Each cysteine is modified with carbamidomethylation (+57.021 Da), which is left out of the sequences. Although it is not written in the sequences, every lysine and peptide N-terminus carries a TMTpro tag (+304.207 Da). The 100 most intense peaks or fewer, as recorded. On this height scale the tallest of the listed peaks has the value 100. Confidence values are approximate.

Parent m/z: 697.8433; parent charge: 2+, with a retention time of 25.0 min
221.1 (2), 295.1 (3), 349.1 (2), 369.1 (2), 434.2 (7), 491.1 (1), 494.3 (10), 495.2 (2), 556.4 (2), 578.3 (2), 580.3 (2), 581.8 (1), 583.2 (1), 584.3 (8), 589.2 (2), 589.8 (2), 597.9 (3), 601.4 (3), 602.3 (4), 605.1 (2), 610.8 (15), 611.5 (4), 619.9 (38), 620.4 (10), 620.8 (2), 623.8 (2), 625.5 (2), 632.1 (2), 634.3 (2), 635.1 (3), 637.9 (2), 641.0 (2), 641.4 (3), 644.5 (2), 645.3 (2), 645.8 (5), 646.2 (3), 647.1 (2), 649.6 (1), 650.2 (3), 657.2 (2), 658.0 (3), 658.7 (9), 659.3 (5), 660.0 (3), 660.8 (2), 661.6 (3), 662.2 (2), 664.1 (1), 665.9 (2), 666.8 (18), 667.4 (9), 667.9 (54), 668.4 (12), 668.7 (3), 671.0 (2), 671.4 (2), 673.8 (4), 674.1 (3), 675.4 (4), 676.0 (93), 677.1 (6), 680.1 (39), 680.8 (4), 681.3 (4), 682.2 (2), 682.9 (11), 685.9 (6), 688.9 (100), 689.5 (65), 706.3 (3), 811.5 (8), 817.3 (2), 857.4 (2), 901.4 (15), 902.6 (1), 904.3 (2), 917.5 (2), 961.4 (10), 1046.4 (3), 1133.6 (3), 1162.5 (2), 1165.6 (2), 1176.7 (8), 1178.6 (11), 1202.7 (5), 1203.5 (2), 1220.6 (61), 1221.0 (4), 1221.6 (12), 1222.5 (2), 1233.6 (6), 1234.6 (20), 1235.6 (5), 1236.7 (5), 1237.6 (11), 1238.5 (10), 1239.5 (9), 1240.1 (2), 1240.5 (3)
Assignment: EGSGGPQESSR
How sure: 0.99
Modified residues: only the fixed ones | Cleavages seen: 5 of 10 | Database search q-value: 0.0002 | Species: Homo sapiens | Residues whose order the peaks leave open: G2-Q7
Ion assignments: 961.4 is y10, 434.2 is b1, 917.5 is b7, 1046.4 is b8, 1133.6 is b9, 1220.6 is b10, 1202.7 is b10-H2O, 688.9 is p-H2O(2+)

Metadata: Sample from Homo sapiens. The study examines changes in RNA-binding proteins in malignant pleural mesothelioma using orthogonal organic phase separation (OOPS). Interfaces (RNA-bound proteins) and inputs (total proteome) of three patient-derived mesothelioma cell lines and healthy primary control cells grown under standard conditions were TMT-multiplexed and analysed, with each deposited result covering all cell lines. Sample conditions: material: cultured cells; mixed conditions: mesothelioma patient-derived cell lines 7T, 8T, 13T and healthy primary control cells. Enzyme: trypsin. The spectra come from Orbitrap Fusion Lumos, and fragmentation was by CID. Fragment tolerance: 0.5 m/z.